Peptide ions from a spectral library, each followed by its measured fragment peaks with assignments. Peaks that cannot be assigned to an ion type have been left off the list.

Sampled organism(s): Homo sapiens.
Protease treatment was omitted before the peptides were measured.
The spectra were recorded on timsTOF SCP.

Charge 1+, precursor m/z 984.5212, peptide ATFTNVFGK
```text
  351.2030,0.39 y3
  363.1690,0.12 int FTN
  403.1970,0.12 b4-18
  450.2730,0.30 y4
  462.2370,0.18 int FTNV
  464.2160,0.11 int TFTN
  517.2440,0.39 b5-18
  535.2510,0.40 b5
  547.2930,0.11 y5-17
  564.3160,0.38 y5
  606.3250,0.24 a6
  616.3140,0.44 b6-18
  617.2990,0.20 b6-17
  634.3200,1.00 b6
  648.3330,0.08 y6-17
  665.3610,0.48 y6
  812.4180,0.21 y7
  838.4150,0.11 b8
```
Match confidence: 99%

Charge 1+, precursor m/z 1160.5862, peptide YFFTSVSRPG
```text
  283.1440,0.36 a2
  311.1410,0.30 b2
  458.2080,0.26 b3
  498.2760,0.14 y5-17
  515.2900,0.14 y5
  559.2570,0.24 b4
  602.3270,0.15 y6
  628.2780,0.27 b5-18
  703.3660,0.12 y7
  717.3680,0.11 a6
  727.3480,0.23 b6-18
  745.3550,0.16 b6
  850.4470,0.23 y8
  960.5040,0.18 a8
  988.5030,1.00 b8
  1143.5620,0.21 parent-17
```
Match confidence: 99%

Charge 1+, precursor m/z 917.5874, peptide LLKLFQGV
```text
  303.1680,0.06 y3
  355.2750,0.18 b3
  389.2170,0.13 int LFQ
  433.2060,0.08 y4-17
  450.2380,0.10 y4
  450.3460,0.17 b4-18
  451.3420,0.08 b4-18 M+1
  468.3550,1.00 b4
  502.3430,0.13 int LKLF
  517.3130,0.12 int KLFQ
  587.4280,0.11 a5
  615.4230,0.65 b5
  691.4160,0.34 y6
  715.4910,0.08 a6
  726.4480,0.08 b6-17
  743.4840,0.75 b6
```
Match confidence: 99%

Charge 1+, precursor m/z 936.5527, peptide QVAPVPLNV
```text
  228.1360,0.04 b2
  299.1760,0.07 b3
  325.1910,0.11 int PLN
  379.1990,0.05 b4-17
  407.2720,0.06 int PVPL
  424.2510,0.12 y4-18
  442.2650,1.00 y4
  467.3000,0.12 a5
  477.2830,0.10 b5-18
  478.2700,0.28 b5-17
  495.2970,0.50 b5
  521.3070,0.06 int PVPLN
  524.3080,0.04 y5-17
  564.3530,0.04 a6
  592.3400,0.05 b6
  638.3900,0.96 y6
  692.3960,0.07 y7-17
  705.4310,0.28 b7
  709.4240,0.59 y7
  801.4530,0.05 b8-18
  808.4800,0.06 y8
  819.4760,0.13 b8
  918.5470,0.28 parent-18
```
Match confidence: 99%